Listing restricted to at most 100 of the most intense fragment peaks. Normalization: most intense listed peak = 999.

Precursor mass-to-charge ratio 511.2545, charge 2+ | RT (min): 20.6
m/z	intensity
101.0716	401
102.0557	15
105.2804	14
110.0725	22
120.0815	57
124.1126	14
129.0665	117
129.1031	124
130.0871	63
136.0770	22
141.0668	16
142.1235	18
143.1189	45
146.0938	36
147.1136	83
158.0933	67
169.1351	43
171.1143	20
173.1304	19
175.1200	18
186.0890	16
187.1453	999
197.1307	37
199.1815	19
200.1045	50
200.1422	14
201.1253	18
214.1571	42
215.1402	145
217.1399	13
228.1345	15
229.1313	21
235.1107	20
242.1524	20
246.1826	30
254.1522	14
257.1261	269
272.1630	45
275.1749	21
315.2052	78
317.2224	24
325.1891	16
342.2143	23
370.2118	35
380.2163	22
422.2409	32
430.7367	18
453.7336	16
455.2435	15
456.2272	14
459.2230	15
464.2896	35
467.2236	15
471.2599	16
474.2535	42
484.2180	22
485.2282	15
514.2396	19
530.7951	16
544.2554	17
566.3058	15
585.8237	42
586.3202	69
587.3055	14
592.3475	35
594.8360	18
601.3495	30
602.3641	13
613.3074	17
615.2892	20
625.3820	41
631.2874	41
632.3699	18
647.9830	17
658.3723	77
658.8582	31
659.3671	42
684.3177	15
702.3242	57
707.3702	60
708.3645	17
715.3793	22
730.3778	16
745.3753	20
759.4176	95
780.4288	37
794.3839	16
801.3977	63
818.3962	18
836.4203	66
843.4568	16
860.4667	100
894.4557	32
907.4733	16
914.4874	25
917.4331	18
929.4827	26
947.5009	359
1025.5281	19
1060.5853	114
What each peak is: {"129.1031": "y1-H2O", "147.1136": "y1", "158.0933": "a2", "836.4203": "y8", "130.0871": "y1-NH3", "707.3702": "y7", "120.0815": "imm. F", "592.3475": "y6", "422.2409": "y4", "275.1749": "y3", "201.1253": "y2-NH3", "818.3962": "y8-H2O", "186.0890": "b2", "907.4733": "y9", "102.0557": "imm. E", "200.1422": "y2-H2O"}
What it could be:
1. NAEDGLFGAK, fairly high
PTMs: none
Chemical formula: C44H68N12O16
Precursor mass error: +6.7 ppm
Bond coverage: 7 of 9
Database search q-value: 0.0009
Protein match: Peptidase M16 (C3Y92_12385, A0A4P6HLB9)
Protein positions: 366-375
Apparently also in the isolation window: TLGAQISTTGHFAVK, 3+, precursor 510.95. Ions: b2 215.1402, y2 246.1826, b3 272.1630, y3 317.2224, y4 464.2896, b5 471.2599, y5 601.3495, y6 658.3723, y7 759.4176, y8 860.4667, y9 947.5009, y10 1060.5853

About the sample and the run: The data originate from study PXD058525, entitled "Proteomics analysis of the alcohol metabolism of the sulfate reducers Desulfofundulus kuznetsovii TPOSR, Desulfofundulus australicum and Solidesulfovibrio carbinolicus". Recorded for this sample: material: cells; genotype: wild type; treatment: electron donor: ethanol; dose: 20 mM; medium: sulfate basal medium with cobalt and vitamin B12; time: mid-exponential phase. The sample was digested using trypsin. Mass spectrometer: Orbitrap Exploris 480. Fragmentation method: HCD.